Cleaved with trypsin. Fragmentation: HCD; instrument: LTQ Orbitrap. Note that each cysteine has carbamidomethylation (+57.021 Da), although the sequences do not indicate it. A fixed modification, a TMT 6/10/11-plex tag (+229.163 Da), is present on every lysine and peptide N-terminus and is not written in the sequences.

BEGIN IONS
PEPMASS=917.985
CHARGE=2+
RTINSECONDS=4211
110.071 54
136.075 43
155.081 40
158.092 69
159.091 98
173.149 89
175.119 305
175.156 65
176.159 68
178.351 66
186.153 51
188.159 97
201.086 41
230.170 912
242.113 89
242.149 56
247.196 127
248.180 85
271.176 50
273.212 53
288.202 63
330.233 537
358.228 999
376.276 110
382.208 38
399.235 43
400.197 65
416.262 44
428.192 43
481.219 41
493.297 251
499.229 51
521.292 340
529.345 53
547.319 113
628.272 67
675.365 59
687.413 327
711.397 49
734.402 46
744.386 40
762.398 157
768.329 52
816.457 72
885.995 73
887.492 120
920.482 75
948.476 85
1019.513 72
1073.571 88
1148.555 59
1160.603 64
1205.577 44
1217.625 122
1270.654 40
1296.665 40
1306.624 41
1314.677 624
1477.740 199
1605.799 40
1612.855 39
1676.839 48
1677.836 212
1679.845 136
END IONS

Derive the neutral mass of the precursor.
1833.955 Da = 2 × (m/z − 1.00728).

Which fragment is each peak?
175.119  y(1)
288.202  y(2)
416.262  y(3)
529.345  y(4)
687.413  y(6)
816.457  y(7)
887.492  y(8)
1073.571  y(9)
1160.603  y(10)
1217.625  y(11)
1314.677  y(12)
1477.740  y(13)
358.228  b(1)
521.292  b(2)
675.365  b(4)
762.398  b(5)
948.476  b(6)
1019.513  b(7)
1148.555  b(8)
1205.577  b(9)
1306.624  b(10)
158.092  y(1)-NH3
271.176  y(2)-NH3
399.235  y(3)-NH3
1296.665  y(12)-H2O
744.386  b(5)-H2O
330.233  a(1)
493.297  a(2)
734.402  a(5)
920.482  a(6)
155.081  int PG
201.086  int AE
242.113  int PGS
242.149  int LQ
428.192  int PGSW
499.229  int PGSWA
628.272  int PGSWAE
136.075  imm. Y
159.091  imm. W
230.170  intact tag

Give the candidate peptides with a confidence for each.
QYPGSWAEGTLQLR 0.99